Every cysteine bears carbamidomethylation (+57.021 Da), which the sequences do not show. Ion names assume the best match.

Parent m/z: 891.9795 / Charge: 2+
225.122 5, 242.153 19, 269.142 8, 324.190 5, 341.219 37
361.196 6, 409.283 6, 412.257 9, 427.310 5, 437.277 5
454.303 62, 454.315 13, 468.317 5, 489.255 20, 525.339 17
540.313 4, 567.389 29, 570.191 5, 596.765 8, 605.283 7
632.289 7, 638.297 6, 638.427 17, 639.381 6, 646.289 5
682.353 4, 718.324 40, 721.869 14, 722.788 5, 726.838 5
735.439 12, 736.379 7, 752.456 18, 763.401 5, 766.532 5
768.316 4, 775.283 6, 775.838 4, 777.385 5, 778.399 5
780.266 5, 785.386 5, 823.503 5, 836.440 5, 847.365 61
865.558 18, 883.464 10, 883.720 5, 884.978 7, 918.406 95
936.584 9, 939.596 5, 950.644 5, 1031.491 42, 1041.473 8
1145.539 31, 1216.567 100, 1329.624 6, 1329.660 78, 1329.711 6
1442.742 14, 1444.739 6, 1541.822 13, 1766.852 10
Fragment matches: 361.196 y2, 489.255 y3, 718.324 y5, 847.365 y6, 918.406 y7, 1031.491 y8, 1145.539 y9, 1216.567 y10, 1329.660 y11, 1442.742 y12, 721.869 y12 2+, 1541.822 y13, 242.153 b2, 341.219 b3, 454.303 b4, 567.389 b5, 638.427 b6, 752.456 b7, 865.558 b8, 936.584 b9, 225.122 b2-NH3, 324.190 b3-NH3, 437.277 b4-NH3, 735.439 b7-NH3, 883.464 precursor-NH3 2+, 412.257 int(IIAN)
Rank 1: LQVIIANLAENDQWR
Match confidence: confident, 99%
Runners-up: none in contention
Mods: none
Monoisotopic mass: 1781.9424 Da
Precursor error: +1.1 ppm
Intensity explained: 77%
Bonds covered: 11 of 14
Order not fixed by the main ion series: L1-Q2, N11-D12, W14-R15

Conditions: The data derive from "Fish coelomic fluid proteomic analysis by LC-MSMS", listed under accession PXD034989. The digest was prepared with trypsin. Data were collected on timsTOF Pro.